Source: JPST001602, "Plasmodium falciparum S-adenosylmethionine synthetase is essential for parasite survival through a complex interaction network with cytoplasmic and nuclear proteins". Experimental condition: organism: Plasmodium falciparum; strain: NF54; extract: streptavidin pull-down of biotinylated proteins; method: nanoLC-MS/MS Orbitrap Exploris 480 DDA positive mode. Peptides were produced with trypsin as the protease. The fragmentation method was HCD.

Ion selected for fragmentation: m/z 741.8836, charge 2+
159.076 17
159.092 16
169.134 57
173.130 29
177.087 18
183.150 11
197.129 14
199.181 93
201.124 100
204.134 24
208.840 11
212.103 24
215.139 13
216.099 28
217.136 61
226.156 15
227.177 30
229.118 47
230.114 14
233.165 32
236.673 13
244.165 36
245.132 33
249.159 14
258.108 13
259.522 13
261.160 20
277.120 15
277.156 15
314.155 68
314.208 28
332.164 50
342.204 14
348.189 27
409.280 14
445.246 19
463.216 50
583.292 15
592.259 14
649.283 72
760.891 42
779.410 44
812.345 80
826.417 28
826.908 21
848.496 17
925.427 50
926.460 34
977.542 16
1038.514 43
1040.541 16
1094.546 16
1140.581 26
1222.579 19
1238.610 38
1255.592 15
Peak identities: 204.134 = y2 +GK, 348.189 = y4 +GS, 463.216 = y5 +N[Deamidated], 592.259 = y6 +E, 649.283 = y7 +G, 812.345 = y8 +Y, 925.427 = y9 +L, 1038.514 = y10 +L, 245.132 = b2 +LM, 332.164 = b3 +S, 445.246 = b4 +I, 314.155 = b3-18, 217.136 = a2, 314.208 = int(SIL)
Match: LMSILLYGEN[Deamidated]GSGK [99%]
Modified residues: deamidation on N10
Monoisotopic mass: 1481.7436 Da
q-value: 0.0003
Order not shown by the fragments: L1-M2, G11-S12, G13-K14